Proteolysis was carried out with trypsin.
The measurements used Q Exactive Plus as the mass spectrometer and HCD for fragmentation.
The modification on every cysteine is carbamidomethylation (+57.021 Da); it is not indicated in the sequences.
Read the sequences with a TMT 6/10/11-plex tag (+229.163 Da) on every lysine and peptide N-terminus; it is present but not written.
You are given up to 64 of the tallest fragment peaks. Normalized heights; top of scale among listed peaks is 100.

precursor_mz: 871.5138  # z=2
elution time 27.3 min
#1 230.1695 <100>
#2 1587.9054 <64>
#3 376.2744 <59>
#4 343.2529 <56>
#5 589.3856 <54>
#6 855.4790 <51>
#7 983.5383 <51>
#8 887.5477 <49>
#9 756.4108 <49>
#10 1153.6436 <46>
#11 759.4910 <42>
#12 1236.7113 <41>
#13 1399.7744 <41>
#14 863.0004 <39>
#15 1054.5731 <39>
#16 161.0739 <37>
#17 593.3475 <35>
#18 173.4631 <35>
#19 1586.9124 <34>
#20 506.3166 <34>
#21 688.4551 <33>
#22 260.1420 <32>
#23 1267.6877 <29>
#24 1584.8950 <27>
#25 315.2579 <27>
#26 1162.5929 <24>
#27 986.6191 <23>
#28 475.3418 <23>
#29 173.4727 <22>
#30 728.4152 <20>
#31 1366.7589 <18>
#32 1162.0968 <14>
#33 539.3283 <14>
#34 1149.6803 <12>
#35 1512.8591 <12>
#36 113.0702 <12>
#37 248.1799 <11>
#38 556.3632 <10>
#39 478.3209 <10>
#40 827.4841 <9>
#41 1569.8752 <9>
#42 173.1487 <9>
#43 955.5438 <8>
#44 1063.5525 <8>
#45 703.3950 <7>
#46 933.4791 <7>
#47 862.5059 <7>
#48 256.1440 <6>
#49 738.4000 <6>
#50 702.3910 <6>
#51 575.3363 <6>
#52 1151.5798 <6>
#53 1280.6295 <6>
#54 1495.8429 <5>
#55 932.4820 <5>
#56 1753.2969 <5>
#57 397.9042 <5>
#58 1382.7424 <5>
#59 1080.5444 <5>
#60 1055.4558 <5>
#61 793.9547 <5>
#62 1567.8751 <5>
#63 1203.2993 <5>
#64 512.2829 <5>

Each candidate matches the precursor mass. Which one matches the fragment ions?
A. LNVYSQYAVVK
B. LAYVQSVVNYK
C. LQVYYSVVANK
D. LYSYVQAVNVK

It's D: LYSYVQAVNVK.

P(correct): 99%
Identified fragments: 230.1695 cleaved tag, 376.2744 y1, 343.2529 b1, 589.3856 y3, 855.4790 b5, 983.5383 b6, 887.5477 y6, 756.4108 b4, 1153.6436 b8, 759.4910 y5, 1236.7113 y9, 1399.7744 y10, 863.0004 precursor-NH3++, 1054.5731 b7, 593.3475 b3, 506.3166 b2, 688.4551 y4, 1267.6877 b9, 315.2579 a1, 986.6191 y7, 475.3418 y2, 728.4152 a4, 1366.7589 b10, 1149.6803 y8, 478.3209 a2, 827.4841 a5, 955.5438 a6, 862.5059 precursor-H2O++, 738.4000 b4-H2O, 1382.7424 y10-NH3